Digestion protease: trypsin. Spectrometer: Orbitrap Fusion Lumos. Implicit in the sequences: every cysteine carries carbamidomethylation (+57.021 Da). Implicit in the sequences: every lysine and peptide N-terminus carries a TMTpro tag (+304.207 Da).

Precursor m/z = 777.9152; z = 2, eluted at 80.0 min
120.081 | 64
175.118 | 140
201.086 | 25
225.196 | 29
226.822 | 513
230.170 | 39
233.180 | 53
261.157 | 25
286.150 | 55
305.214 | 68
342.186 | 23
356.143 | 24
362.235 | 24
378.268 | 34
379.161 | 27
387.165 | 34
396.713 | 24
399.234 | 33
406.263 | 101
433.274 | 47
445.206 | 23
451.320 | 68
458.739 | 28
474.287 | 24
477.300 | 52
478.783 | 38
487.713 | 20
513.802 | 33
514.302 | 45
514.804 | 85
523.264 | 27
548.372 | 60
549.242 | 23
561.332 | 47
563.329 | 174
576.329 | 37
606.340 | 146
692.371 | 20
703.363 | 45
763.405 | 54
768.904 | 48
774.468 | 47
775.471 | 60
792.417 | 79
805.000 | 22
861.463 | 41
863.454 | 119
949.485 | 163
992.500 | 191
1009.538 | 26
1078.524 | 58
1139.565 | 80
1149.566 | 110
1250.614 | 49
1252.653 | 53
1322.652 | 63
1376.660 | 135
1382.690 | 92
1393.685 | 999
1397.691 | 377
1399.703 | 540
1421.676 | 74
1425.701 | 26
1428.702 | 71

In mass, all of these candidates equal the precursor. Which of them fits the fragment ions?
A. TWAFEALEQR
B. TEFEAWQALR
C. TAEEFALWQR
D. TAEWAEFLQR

Answer: D
b and y ions that find a matching peak: 4 for A, 3 for B, 8 for C and 15 for D.

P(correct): 99%
Fragment matches: {"175.118": "y1 +R", "563.329": "y4 +FLQ", "692.371": "y5 +E", "763.405": "y6 +A", "949.485": "y7 +W", "1078.524": "y8 +E", "1149.566": "y9 +A", "406.263": "b1 +T", "477.300": "b2 +A", "606.340": "b3 +E", "792.417": "b4 +W", "863.454": "b5 +A", "992.500": "b6 +E", "1139.565": "b7 +F", "1252.653": "b8 +L", "286.150": "y2-NH3", "399.234": "y3-NH3", "378.268": "a1", "768.904": "parent-H2O²⁺", "387.165": "int. AEW", "120.081": "imm(F)", "305.214": "tag ion"}